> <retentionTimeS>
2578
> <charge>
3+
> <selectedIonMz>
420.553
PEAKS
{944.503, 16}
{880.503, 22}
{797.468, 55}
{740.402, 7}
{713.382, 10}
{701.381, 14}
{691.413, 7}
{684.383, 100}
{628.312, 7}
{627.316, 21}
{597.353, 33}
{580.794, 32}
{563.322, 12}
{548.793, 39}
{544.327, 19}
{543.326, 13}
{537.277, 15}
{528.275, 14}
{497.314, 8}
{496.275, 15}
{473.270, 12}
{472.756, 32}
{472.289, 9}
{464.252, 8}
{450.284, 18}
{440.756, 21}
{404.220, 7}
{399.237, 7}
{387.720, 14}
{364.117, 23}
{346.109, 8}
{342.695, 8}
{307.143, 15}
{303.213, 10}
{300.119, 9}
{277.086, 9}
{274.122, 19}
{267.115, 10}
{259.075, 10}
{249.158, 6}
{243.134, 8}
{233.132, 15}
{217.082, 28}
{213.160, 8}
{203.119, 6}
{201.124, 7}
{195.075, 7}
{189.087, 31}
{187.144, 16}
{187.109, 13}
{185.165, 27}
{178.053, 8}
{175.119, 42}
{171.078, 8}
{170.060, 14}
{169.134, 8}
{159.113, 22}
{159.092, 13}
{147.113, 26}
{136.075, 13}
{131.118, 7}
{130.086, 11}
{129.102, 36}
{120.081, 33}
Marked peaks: 175.119 (y1 +R), 303.213 (y2 +K), 450.284 (y3 +F), 597.353 (y4 +F), 684.383 (y5 +S), 342.695 (y5 2+), 797.468 (y6 +I), 399.237 (y6 2+), 944.503 (y7 +M(ox)), 472.756 (y7 2+), 537.277 (y8 2+ +E), 580.794 (y9 2+ +S), 187.109 (b2 +VS), 880.503 (y7-CH4SO), 440.756 (y7-CH4SO 2+), 528.275 (y8-H2O 2+), 548.793 (y9-CH4SO 2+), 159.113 (a2), 346.109 (internal SEM(ox)-H2O), 364.117 (internal SEM(ox)), 120.081 (imm(F))
Candidate: VSEM(ox)ISFFKR
Estimated confidence: 0.99
Share of listed intensity explained: 50%
Backbone bonds with an ion: 9 of 9
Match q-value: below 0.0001
Neutral mass: 1258.637 Da
Order not fixed by the main ion series: none

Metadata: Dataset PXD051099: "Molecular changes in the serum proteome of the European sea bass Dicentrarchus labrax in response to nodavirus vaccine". The specimen is from Dicentrarchus labrax. Conditions of this sample: material: blood serum. Protein cleavage by trypsin. Data were collected on Orbitrap Exploris 480.